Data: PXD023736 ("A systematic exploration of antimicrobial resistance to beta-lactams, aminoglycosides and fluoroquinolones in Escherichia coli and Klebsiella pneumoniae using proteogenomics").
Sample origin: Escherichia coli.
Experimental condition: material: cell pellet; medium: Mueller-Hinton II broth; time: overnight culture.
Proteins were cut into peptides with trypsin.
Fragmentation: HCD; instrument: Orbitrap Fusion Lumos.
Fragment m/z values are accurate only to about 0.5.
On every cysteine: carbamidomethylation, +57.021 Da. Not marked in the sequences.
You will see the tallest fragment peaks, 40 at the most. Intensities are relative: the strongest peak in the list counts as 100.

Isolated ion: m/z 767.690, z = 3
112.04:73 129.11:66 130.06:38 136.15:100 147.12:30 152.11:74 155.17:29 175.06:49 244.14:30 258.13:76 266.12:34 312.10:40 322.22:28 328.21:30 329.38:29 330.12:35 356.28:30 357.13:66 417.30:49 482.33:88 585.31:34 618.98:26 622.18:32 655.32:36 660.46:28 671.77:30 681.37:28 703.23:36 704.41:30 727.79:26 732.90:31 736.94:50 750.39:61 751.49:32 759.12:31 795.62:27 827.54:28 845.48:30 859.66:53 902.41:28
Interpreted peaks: none made
Peptide call: unassigned
Measured neutral mass: 2300.048 Da